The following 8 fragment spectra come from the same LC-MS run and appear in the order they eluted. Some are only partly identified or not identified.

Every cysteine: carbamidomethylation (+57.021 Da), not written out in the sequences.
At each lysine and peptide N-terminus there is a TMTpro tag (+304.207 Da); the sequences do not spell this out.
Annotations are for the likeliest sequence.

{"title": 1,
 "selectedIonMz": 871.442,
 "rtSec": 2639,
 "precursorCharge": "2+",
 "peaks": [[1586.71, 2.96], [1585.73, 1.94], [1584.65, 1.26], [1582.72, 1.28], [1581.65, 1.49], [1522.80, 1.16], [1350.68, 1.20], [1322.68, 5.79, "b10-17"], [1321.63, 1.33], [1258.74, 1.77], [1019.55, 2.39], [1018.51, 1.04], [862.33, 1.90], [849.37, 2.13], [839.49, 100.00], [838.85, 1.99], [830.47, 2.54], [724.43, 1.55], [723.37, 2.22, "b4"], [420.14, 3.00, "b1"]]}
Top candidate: DTTTPAAM(ox)TENLR picked at isotope +1
Confidence: uncertain

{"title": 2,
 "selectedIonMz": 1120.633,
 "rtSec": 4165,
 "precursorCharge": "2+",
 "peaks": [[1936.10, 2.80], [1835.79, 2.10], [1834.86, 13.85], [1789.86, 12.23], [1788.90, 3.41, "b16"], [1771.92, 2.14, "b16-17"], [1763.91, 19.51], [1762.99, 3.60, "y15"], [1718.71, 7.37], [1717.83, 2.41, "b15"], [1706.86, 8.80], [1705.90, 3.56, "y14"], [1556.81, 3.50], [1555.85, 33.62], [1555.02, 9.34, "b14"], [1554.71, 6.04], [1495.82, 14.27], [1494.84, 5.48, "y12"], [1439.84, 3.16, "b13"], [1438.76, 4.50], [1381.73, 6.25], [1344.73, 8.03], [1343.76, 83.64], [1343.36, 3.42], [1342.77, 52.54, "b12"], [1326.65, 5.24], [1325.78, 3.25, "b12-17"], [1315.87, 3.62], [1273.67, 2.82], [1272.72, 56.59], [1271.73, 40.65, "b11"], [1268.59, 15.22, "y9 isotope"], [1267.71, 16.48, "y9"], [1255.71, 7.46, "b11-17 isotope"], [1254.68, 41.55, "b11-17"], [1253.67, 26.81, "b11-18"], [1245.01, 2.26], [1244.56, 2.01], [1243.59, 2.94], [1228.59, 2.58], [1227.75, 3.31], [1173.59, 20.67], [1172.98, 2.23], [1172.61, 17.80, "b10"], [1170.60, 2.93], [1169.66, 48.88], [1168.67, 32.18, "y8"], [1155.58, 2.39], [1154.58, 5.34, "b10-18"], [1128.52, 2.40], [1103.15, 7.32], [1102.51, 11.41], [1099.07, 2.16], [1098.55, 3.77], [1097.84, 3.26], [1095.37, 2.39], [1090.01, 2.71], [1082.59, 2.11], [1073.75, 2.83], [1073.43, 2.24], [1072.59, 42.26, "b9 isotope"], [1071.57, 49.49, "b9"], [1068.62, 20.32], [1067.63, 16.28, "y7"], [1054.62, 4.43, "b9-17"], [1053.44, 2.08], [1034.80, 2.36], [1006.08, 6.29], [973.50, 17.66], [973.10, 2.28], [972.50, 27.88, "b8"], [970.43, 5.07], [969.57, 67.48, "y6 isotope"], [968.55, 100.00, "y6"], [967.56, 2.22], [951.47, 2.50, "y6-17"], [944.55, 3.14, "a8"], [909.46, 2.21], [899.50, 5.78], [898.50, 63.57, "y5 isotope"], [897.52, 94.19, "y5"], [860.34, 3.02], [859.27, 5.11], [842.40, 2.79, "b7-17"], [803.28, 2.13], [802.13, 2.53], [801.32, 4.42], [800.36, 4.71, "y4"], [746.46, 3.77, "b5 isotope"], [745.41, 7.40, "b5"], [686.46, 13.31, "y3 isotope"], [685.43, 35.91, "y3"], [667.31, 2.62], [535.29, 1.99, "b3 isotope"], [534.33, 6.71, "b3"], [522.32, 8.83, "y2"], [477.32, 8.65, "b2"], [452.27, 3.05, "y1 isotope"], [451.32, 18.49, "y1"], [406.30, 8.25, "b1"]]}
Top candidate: TAGPNGGLVTVAPDYAK picked at isotope +1
Confidence: probable
Could also be: TAGPN(deam)GGLVTVAPDYAK (outside chance)
PTMs: only the fixed ones
Chemical formula: C88[13C]14H165N21[15N]4O30
Theoretical neutral mass: 2238.2505 Da
Explained intensity: 63%
Organism: Streptomyces formicae

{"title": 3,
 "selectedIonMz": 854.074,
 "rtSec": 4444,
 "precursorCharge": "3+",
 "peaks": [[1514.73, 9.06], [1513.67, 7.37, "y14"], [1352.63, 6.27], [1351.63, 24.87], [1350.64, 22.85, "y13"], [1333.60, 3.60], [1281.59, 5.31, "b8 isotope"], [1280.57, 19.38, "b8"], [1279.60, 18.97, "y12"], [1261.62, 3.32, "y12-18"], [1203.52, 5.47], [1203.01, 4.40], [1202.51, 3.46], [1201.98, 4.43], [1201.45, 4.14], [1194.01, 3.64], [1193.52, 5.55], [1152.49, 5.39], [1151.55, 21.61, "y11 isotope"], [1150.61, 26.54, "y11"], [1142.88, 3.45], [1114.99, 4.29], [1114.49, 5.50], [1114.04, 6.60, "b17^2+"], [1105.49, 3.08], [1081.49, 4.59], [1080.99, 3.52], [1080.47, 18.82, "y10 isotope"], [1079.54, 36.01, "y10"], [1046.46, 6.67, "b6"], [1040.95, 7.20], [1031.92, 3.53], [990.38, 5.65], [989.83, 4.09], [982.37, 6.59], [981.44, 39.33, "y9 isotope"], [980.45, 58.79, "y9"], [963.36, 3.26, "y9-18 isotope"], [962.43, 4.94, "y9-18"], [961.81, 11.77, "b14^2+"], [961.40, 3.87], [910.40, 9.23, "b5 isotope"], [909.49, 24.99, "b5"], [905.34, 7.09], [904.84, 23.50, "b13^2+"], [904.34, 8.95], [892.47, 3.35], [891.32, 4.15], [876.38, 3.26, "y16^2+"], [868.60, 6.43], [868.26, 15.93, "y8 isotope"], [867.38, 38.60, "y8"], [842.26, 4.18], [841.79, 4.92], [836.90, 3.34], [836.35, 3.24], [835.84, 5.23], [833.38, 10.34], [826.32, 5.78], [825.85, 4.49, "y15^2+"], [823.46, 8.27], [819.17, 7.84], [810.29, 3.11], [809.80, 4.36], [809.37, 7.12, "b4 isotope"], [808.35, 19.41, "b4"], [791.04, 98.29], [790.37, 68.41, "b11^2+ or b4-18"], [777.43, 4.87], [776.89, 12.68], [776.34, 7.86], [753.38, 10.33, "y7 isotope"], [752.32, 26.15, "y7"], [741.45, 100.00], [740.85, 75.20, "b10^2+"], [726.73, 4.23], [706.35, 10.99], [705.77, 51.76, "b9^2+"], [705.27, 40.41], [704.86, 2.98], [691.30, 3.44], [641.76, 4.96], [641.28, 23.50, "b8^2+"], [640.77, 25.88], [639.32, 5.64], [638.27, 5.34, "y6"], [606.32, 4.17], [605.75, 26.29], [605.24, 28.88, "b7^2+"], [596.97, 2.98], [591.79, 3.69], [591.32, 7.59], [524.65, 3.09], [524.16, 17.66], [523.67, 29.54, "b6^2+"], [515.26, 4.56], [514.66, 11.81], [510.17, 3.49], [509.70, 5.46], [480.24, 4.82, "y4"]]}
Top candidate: MENETHYAEAVIDNGTFGTR picked at isotope +1
Confidence: probable
PTMs: only the fixed ones
Chemical formula: C103[13C]7H168N28[15N]2O38S
Theoretical neutral mass: 2558.2032 Da
Explained intensity: 55%
Organism: Streptomyces formicae

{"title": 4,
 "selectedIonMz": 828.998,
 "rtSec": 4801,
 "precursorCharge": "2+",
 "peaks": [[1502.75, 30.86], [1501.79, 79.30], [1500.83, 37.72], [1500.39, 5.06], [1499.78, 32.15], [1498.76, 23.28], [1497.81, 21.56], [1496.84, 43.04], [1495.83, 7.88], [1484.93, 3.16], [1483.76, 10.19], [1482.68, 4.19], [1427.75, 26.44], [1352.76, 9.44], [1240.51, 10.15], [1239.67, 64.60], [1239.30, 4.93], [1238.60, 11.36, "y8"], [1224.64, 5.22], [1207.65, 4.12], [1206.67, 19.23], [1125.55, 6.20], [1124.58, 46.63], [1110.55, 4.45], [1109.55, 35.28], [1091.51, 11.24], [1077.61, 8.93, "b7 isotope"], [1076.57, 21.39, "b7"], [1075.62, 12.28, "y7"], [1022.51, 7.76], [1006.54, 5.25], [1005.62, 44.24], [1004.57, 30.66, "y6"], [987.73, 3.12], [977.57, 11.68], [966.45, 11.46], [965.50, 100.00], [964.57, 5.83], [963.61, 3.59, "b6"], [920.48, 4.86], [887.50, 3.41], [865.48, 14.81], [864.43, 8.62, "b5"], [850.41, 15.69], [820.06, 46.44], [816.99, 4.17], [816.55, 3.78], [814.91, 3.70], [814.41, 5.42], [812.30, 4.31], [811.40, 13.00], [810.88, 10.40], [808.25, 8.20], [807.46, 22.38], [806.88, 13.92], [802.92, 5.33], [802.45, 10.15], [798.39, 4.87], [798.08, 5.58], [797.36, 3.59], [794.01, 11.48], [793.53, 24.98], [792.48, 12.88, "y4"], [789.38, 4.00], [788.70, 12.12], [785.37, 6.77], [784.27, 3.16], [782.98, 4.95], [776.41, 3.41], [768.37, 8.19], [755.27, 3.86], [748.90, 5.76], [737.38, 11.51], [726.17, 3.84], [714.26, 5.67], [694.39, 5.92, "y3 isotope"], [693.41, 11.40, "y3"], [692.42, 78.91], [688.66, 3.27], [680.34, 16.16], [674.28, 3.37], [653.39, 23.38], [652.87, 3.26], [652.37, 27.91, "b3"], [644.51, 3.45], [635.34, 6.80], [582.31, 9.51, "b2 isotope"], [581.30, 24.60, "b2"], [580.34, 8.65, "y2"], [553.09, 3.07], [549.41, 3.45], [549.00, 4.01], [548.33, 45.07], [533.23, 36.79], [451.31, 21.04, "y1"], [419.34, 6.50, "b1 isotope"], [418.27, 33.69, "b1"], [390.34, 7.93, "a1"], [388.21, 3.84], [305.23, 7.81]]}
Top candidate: LYAPDVLEK picked at isotope +1
Confidence: favoured

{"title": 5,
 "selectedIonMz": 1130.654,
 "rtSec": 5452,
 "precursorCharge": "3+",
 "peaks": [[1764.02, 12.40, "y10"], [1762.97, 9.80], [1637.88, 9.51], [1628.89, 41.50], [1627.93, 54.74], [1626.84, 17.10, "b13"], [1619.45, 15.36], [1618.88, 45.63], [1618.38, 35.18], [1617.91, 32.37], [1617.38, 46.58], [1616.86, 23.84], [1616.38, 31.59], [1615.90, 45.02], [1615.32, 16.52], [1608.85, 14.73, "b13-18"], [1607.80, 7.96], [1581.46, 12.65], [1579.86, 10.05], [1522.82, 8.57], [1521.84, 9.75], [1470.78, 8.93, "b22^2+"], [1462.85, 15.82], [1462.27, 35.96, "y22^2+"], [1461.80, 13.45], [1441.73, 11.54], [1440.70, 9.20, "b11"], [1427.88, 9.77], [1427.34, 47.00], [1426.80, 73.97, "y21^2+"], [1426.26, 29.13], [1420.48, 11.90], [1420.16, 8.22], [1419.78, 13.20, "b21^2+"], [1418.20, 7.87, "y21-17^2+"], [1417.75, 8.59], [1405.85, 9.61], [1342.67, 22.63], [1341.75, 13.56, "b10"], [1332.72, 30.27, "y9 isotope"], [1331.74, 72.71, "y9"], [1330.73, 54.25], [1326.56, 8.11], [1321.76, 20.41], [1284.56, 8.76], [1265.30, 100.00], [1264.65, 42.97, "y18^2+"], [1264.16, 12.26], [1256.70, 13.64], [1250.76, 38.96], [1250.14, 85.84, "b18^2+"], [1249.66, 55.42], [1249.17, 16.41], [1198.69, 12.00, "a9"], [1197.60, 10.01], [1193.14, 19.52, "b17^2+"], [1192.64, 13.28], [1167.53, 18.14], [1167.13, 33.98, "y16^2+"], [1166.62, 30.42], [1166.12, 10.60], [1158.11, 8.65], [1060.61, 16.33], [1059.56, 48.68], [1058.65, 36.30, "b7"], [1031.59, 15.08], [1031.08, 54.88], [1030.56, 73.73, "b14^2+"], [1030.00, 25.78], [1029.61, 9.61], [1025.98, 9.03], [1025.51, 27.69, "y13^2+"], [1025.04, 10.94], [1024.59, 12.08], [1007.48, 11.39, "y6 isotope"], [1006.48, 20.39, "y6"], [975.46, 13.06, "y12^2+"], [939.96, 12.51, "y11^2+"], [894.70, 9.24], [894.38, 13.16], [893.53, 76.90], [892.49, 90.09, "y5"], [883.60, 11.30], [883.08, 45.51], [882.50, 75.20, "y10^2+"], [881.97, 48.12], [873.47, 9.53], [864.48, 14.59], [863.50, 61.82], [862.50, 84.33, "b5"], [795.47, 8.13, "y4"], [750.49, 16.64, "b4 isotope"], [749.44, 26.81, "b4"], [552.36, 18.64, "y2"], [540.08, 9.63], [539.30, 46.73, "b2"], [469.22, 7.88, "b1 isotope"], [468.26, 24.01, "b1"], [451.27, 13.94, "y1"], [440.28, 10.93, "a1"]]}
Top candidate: YAPLLPVPADVADKPN(deam)LNPGWTK
Confidence: uncertain
Could also be: YAPLLPVPADVADKPNLN(deam)PGWTK (outside chance); YAPLLPVPADVADKPNLNPGWTK picked at isotope +1 (outside chance)
Organism: Streptomyces formicae

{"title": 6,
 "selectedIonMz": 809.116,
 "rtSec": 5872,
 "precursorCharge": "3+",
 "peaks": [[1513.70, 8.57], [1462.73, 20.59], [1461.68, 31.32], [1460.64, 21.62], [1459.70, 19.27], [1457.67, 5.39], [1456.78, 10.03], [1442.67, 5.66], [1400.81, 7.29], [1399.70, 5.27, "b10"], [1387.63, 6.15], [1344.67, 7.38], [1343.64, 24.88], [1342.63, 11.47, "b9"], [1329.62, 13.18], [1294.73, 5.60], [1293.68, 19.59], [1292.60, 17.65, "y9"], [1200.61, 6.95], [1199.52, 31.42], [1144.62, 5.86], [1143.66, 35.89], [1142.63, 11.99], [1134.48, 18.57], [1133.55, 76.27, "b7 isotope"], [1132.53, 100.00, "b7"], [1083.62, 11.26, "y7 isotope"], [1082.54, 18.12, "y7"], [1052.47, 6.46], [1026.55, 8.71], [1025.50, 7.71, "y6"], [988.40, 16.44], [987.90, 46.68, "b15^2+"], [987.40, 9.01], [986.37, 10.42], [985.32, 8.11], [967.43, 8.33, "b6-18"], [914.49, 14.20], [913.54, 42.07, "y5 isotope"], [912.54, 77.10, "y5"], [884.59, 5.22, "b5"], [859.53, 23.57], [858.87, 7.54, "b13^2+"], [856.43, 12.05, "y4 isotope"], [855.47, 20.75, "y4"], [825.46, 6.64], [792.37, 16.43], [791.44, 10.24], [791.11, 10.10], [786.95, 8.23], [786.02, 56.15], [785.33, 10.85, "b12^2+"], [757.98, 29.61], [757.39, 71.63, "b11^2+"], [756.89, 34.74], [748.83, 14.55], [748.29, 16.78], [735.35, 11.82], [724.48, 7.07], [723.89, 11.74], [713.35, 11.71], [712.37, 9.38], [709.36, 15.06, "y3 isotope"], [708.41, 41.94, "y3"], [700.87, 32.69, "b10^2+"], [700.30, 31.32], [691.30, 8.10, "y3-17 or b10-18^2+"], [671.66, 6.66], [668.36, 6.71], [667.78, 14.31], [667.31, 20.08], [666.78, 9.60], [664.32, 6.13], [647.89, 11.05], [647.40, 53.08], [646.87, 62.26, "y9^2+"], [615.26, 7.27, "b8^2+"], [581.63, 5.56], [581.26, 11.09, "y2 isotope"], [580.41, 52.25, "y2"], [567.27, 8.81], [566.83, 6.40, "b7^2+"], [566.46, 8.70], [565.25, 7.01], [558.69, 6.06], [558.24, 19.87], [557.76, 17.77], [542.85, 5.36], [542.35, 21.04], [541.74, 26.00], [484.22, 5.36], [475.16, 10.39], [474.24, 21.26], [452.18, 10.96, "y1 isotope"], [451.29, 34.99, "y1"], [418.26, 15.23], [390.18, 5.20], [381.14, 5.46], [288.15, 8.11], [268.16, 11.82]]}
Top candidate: YSLTDTFPIGIGFQEK picked at isotope +1
Confidence: secure
PTMs: only the fixed ones
Chemical formula: C101[13C]14H176N20[15N]4O32
Theoretical neutral mass: 2423.3234 Da
Explained intensity: 45%
Organism: Streptomyces formicae

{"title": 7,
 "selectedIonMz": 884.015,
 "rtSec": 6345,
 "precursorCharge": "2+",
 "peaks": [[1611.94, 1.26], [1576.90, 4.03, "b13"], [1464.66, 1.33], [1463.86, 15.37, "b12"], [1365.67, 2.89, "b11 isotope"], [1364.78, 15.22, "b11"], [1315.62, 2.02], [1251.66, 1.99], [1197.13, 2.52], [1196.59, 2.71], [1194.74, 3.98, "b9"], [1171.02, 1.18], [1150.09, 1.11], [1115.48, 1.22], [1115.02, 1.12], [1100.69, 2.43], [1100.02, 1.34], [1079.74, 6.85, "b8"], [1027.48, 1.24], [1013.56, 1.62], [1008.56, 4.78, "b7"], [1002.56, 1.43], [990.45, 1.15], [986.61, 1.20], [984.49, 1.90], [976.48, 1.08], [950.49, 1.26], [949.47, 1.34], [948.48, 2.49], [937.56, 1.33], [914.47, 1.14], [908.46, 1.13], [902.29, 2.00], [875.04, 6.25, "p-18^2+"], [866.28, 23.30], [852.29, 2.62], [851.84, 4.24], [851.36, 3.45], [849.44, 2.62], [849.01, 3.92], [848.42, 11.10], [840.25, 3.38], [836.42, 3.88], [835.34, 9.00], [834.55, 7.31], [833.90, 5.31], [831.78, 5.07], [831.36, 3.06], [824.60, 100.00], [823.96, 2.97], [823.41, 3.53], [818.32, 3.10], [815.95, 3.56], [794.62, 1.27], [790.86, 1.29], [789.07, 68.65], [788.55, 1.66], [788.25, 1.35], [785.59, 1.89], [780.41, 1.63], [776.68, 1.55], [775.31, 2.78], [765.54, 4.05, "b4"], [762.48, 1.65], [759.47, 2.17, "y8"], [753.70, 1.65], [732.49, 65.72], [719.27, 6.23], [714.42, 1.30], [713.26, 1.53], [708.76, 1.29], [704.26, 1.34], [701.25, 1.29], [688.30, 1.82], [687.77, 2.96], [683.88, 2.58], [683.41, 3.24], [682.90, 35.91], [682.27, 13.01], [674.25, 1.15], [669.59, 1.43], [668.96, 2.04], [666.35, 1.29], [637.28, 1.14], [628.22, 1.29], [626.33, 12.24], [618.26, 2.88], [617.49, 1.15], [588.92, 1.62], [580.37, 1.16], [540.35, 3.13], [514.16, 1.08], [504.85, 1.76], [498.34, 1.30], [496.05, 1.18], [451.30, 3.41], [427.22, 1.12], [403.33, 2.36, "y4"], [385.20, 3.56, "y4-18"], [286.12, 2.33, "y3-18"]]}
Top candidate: LFTVATAADGIVLAT
Confidence: probable
PTMs: only the fixed ones
Chemical formula: C75[13C]7H136N16[15N]2O24
Theoretical neutral mass: 1766.0150 Da
Explained intensity: 13%
Cleavage: one end was not made by the enzyme

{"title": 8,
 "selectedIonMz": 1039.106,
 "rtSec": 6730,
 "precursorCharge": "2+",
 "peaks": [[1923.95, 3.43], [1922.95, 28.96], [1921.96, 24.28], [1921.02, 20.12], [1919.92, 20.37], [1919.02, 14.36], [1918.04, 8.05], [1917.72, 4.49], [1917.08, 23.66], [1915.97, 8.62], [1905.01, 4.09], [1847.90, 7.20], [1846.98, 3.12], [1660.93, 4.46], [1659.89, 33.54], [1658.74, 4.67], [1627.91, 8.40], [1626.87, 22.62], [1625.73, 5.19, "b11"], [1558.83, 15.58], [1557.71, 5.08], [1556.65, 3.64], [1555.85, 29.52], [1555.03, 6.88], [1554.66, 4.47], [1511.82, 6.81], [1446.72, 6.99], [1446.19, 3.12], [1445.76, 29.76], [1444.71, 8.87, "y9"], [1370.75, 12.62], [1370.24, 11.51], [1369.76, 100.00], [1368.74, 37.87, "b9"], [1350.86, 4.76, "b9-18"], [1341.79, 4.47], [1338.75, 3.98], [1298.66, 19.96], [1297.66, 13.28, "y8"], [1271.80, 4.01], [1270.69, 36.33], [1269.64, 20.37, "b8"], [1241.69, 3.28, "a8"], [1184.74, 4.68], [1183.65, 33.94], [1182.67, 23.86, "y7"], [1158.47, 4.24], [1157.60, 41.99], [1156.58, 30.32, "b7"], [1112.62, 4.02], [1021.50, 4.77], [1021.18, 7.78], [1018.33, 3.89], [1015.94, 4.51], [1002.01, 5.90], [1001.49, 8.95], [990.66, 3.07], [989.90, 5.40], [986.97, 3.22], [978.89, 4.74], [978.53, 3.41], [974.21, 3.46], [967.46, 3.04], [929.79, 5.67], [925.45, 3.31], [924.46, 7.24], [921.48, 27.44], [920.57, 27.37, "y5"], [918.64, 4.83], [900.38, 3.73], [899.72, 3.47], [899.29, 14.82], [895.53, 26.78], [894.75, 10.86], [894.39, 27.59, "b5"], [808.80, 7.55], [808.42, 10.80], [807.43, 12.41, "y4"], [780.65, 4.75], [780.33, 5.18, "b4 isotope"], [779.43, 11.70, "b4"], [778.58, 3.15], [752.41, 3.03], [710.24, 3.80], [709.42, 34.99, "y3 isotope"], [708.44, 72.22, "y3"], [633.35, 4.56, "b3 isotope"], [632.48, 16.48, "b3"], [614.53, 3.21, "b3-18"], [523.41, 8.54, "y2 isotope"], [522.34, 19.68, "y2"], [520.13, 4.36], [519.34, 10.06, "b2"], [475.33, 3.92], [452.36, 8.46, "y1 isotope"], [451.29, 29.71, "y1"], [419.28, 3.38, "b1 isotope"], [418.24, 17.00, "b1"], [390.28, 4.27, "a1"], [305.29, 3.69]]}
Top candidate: LTLFDFDLVWAK picked at isotope +1
Confidence: secure
PTMs: only the fixed ones
Chemical formula: C89[13C]14H156N16[15N]4O24
Theoretical neutral mass: 2075.1952 Da
Explained intensity: 35%
Organism: Streptomyces formicae

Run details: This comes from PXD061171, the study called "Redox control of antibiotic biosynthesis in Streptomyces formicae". Sample organism: Streptomyces formicae. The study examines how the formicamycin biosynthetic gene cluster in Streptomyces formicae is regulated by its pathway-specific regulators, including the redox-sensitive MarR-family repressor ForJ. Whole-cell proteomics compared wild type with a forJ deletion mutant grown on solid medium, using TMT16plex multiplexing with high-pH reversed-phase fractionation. Sample details: material: whole-cell biomass; medium: SFM agar; time: 5 days growth. The digesting enzyme was trypsin. The instrument was Orbitrap Eclipse, and the fragmentation method was CID. Fragment tolerance: 0.5 m/z.